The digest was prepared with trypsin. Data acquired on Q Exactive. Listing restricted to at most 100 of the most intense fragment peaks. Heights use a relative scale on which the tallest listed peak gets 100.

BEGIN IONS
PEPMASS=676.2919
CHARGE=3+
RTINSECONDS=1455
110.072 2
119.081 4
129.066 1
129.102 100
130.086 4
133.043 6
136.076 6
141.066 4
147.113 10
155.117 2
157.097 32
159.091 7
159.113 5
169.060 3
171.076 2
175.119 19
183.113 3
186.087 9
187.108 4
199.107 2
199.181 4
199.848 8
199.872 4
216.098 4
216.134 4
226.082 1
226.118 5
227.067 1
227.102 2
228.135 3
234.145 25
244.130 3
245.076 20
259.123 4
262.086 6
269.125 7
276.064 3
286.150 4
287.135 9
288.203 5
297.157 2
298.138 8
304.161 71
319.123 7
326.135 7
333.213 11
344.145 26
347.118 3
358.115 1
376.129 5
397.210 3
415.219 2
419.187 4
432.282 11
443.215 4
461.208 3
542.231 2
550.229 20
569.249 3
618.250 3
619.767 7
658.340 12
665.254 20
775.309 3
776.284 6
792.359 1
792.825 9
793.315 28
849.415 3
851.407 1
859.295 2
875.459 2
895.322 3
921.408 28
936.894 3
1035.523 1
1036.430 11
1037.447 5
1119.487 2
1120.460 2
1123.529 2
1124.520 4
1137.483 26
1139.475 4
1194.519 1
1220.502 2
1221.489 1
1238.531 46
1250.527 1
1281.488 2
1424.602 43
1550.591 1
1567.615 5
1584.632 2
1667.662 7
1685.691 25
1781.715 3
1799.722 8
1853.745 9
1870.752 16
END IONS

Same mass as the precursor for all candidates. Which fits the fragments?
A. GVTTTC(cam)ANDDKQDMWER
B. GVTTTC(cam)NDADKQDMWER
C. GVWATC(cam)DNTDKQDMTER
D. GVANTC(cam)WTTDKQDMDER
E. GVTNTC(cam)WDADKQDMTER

Option: D; peptide: GVANTC(cam)WTTDKQDMDER.

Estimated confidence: almost certain, 99%
Labelled peaks:
129.102 → a2
133.043 → Imm-C(cam)
157.097 → b2
159.091 → Imm-W
175.119 → y1
186.087 → internal AN
216.098 → internal NT
216.134 → internal DK-28
227.067 → internal DE-18
228.135 → b3
244.130 → internal DK
245.076 → internal DE
262.086 → internal TC(cam)
286.150 → y2-18
287.135 → y2-17
304.161 → y2
319.123 → internal C(cam)W-28
347.118 → internal C(cam)W
358.115 → internal NTC(cam)-18
376.129 → internal NTC(cam)
419.187 → y3
461.208 → y7^2
550.229 → y4
569.249 → y9^2
619.767 → y10^2
665.254 → y5
775.309 → y6-18
776.284 → y6-17
792.825 → y12^2
793.315 → y6
921.408 → y7
1036.430 → y8
1120.460 → y9-17
1137.483 → y9
1221.489 → y10-17
1238.531 → y10
1424.602 → y11
1567.615 → y12-17
1584.632 → y12
1667.662 → y13-18
1685.691 → y13
1781.715 → y14-18
1799.722 → y14
1853.745 → y15-17
1870.752 → y15